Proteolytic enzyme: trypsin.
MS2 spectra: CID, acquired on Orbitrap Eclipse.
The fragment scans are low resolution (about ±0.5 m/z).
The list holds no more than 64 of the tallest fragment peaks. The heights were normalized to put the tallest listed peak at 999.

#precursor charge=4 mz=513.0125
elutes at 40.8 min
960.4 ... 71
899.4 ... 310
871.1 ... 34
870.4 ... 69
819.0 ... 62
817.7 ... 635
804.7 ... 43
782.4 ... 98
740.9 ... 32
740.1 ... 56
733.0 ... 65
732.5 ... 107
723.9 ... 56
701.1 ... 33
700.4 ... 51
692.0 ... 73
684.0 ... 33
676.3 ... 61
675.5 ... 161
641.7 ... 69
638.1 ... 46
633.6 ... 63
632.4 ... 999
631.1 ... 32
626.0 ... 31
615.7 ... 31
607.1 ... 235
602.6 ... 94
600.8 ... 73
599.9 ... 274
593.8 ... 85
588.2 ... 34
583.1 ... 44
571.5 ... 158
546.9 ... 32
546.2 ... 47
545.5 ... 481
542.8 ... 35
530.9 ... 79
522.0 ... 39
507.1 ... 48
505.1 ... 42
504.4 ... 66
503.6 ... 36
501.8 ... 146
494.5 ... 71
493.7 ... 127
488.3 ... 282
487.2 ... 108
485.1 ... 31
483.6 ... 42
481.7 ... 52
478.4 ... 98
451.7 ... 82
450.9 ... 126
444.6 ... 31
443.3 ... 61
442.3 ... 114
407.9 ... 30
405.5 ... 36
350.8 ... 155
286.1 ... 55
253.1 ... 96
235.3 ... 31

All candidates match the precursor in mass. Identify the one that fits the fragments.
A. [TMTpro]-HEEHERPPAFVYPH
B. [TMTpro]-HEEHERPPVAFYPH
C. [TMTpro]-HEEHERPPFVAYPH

The peptide is [TMTpro]-HEEHERPPFVAYPH (C). Looking at matched b and y ions, we get 19 for A, 19 for B and 23 for C.

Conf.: 99%
Identified fragments: y2 +PH = 253.1, y4 +AY = 487.2, y10^2+ = 607.1, y11^2+ +H = 675.5, y11^3+ = 450.9, y12^3+ +E = 493.7, b1 +[TMTpro]-H = 442.3, b2 +E = 571.5, b3 +E = 700.4, b3^2+ = 350.8, b9^2+ = 732.5, b11^2+ +VA = 817.7, b11^3+ = 545.5, b12^2+ +Y = 899.4, b12^3+ = 599.9, b13^3+ +P = 632.4